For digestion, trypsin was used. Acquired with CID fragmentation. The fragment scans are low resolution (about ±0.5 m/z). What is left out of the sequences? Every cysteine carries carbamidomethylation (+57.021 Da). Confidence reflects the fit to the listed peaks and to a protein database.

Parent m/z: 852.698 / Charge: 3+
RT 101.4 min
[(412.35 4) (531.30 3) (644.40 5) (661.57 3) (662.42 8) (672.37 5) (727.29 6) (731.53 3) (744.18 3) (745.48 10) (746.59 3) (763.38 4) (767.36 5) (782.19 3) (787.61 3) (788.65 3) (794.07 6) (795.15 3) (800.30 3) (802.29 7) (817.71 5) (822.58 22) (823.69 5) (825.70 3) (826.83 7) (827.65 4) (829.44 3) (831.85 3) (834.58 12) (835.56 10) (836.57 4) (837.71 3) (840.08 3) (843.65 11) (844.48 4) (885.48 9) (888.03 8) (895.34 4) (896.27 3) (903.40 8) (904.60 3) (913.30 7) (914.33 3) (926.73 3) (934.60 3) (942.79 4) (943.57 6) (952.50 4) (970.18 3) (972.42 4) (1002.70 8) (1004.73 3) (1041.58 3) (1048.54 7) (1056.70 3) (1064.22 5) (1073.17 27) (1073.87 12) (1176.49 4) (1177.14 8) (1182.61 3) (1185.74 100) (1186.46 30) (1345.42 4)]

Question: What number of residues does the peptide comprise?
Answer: Length: 21 residues.

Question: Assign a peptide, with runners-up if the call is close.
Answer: {"EYMETQMGPDYYYGRPYPQPA": 0.99}

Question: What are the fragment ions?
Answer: y4 412.35 | y6 672.37 | y12^2+ 745.48 | b6 782.19 | y13^2+ 794.07 | y14^2+ 822.58 | y8 885.48 | y15^2+ 888.03 | b7-H2O 895.34 | b7 913.30 | b7 iso1 914.33 | y17^2+ 1002.70 | y9 1048.54 | b17^2+ 1073.17 | b10 1182.61 | b19^2+ 1185.74 | b11 1345.42

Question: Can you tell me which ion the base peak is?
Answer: m/z 1185.74 represents b19^2+, namely the first 19 residues (EYMETQMGPDYYYGRPYPQ), charge 2+.

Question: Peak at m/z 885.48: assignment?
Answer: At m/z 885.48: y8, corresponding to the last 8 residues (GRPYPQPA), charge 1+.

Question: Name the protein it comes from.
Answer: Voltage-dependent calcium channel gamma-5 subunit (CGI_10008416, K1QX73), residues 242 to 262; number of other genes with the same peptide: 6.